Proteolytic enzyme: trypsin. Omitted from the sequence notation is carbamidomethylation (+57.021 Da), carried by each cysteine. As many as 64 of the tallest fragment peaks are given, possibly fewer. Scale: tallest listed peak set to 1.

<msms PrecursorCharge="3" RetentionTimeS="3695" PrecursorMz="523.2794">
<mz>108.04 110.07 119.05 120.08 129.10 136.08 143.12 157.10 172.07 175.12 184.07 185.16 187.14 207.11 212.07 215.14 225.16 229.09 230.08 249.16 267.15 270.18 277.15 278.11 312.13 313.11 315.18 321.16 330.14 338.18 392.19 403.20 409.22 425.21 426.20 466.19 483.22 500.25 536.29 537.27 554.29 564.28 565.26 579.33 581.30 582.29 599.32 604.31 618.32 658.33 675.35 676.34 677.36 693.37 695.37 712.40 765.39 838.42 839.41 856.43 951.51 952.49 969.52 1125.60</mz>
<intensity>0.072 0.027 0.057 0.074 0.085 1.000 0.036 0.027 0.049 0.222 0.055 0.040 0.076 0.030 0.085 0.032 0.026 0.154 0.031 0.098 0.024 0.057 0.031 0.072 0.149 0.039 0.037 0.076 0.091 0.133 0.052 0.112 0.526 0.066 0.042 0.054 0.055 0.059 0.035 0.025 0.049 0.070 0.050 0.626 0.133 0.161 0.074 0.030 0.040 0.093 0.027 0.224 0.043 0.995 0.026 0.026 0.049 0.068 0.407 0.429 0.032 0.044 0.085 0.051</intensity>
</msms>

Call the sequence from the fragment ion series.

Precursor neutral mass is 1566.816 Da (m/z 523.2794, charge state 3+).

y-ion ladder, read starting at the C-terminus, from H2O plus a proton (19.018):
y1 175.12: +156.10 = R
y2 338.18: +163.06 = Y
y3 409.22: +71.04 = A
y5 579.33: +170.11 = tentatively A + V, or G + L/I, order unknown
y6 693.37: +114.04 = N
y7 856.43: +163.06 = Y
y8 969.52: +113.09 = L/I
y10 1125.60: +156.08 = tentatively G + V, order unknown
From: last y ion; to: whole peptide (MH+); difference: 442.22 = a gap that this step does not resolve

b ladder from the N-terminus, baseline proton = 1.007:
b2 229.09: +228.08 = tentatively M + P, or N + N, order unknown
b3 330.14: +101.05 = T
b5 500.25: +170.11 = tentatively A + V, or G + L/I, order unknown
b6 599.32: +99.07 = V
b7 712.40: +113.08 = L/I

Between the cleavages of b 330.14 and y 1125.60, by the precursor mass: 113.09 = L/I
Between the cleavages of b 500.25 and y 1125.60, by the precursor mass: 57.02 = G

Putting the steps together: [228.08 Da]TLGVLYN[170.11 Da]AYR. This is not a full sequence. Leu and Ile weigh the same, so both are written L.

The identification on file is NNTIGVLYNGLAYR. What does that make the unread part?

228.08 Da is NN, whose residues add up to 228.086.
170.11 Da is GL, whose residues add up to 170.106.
Whole peptide: calculated 1566.815 Da, measured 1566.816.

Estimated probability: 99%
Fragment matches: 136.08 -> immonium Y; 693.37 -> y6; 579.33 -> y5; 409.22 -> y3; 856.43 -> y7; 839.41 -> y7-NH3; 676.34 -> y6-NH3; 175.12 -> y1; 582.29 -> b6-NH3; 229.09 -> b2; 312.13 -> b3-H2O; 581.30 -> b6-H2O; 338.18 -> y2; 249.16 -> internal LY-CO; 330.14 -> b3; 129.10 -> internal GV-CO; 212.07 -> b2-NH3; 969.52 -> y8; 187.14 -> internal TI-CO; 321.16 -> y2-NH3; 599.32 -> b6; 278.11 -> internal YN; 425.21 -> b4-H2O; 500.25 -> b5; 270.18 -> internal IGV; 483.22 -> b5-NH3; 392.19 -> y3-NH3; 1125.60 -> y10; 172.07 -> internal NG; 952.49 -> y8-NH3; 426.20 -> b4-NH3; 313.11 -> b3-NH3; 215.14 -> internal TI; 277.15 -> internal LY; 157.10 -> internal GV; 695.37 -> b7-NH3; 712.40 -> b7